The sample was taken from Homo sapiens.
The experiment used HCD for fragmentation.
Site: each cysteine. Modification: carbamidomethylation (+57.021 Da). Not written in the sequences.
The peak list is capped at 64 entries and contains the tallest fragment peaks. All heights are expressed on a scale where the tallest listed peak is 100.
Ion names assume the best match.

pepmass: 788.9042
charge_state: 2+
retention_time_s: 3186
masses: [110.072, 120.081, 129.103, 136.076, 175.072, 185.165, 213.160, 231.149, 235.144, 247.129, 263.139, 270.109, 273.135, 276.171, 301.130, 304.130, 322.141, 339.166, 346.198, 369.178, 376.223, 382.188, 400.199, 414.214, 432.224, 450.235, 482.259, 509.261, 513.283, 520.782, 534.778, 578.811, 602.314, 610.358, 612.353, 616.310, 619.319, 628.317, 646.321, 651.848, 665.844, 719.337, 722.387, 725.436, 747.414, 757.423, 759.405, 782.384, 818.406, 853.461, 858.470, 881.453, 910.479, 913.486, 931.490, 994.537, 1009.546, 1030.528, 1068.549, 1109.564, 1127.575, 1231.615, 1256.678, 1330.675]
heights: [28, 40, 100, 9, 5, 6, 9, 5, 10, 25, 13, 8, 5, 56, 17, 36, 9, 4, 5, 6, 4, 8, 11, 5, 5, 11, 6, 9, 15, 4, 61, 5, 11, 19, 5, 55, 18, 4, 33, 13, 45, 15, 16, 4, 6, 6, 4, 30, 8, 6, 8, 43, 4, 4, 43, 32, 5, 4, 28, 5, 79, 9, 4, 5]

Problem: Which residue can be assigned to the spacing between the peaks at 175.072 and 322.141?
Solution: Gap 147.069: phenylalanine (F), residue mass 147.068.

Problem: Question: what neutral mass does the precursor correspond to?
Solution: 1575.794 Da, i.e. (m/z − 1.00728) × 2.

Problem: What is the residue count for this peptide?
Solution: Length: 14 residues.

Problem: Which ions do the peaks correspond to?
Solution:
247.129: y2
346.198: y3
509.261: y4
646.321: y5
759.405: y6
858.470: y7
1030.528: y9
1127.575: y10
175.072: b2
322.141: b3
450.235: b4
719.337: b7
818.406: b8
931.490: b9
1068.549: b10
534.778: b10++
1231.615: b11
616.310: b11++
1330.675: b12
665.844: b12++
722.387: b13++
1109.564: y10-H2O
304.130: b3-H2O
432.224: b4-H2O
913.486: b9-H2O
185.165: int(VI-CO)
213.160: int(VI)
235.144: int(YV-CO)
263.139: int(YV)
270.109: int(PGD)
273.135: int(HY-CO)
276.171: int(FK)
301.130: int(HY)
369.178: int(PGDV)
376.223: int(YVL)
400.199: int(HYV)
414.214: int(IHY)
482.259: int(PGDVI)
513.283: int(VIHY)
619.319: int(PGDVIH)
110.072: imm. H
120.081: imm. F
136.076: imm. Y

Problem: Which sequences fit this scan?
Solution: SSFKPGDVIHYVLD
Confidence in the match: 0.99
Not ruled out: none close

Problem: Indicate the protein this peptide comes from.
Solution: CMP-N-acetylneuraminate-poly-alpha-2,8-sialyltransferase (ST8SIA4, Q92187), residues 100 to 113.

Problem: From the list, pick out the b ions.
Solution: b2, b3, b4, b7, b8, b9, b10, b11, b12 and b13.

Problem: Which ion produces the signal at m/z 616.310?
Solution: The ion b11++ gives the peak at m/z 616.310; it corresponds to the first 11 residues (SSFKPGDVIHY), charge 2+.

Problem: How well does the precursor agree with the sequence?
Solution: A theoretical m/z of 788.9039 puts the error at +0.3 ppm.